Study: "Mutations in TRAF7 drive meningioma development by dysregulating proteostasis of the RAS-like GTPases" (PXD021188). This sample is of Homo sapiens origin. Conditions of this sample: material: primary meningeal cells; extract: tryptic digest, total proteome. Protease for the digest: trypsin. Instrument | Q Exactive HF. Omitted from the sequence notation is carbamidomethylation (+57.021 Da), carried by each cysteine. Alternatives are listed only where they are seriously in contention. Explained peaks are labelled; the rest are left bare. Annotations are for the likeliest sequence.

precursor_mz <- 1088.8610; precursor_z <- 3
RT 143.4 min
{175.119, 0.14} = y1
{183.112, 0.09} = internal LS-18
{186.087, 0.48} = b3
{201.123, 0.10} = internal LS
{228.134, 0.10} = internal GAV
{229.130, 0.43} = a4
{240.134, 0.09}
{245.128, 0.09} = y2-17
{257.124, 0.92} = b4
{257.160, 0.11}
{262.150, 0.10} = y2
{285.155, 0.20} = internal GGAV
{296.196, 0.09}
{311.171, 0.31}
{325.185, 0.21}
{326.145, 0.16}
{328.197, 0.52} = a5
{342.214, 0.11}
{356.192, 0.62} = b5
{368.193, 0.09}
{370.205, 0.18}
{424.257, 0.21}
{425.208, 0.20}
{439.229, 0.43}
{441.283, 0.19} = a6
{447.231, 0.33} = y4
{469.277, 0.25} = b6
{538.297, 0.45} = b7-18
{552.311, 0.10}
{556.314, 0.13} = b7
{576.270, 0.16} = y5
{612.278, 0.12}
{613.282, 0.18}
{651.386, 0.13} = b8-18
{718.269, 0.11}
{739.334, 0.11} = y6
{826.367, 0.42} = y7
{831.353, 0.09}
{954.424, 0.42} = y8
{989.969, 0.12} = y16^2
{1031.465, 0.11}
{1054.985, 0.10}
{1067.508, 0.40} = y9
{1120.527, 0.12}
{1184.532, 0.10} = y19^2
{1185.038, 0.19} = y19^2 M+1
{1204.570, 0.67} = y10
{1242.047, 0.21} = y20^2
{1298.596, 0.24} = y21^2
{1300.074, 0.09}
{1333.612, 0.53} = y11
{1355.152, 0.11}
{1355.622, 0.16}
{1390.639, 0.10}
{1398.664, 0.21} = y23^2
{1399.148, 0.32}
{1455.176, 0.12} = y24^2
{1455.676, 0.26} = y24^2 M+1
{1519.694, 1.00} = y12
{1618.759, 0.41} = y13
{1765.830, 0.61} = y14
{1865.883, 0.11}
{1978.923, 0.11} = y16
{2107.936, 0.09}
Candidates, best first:
1. AGGAVLSILDEMENVFVWEHLQSYEGQSR: 99%
Elemental formula: C144H218N38O47S | Error: +1.7 ppm | Backbone bonds with an ion: 22 of 28 | Organism: Homo sapiens | Measured neutral mass: 3263.561 Da | Residues the ladder does not order: A1-G3, E11-E13, N14-V15, G26-Q27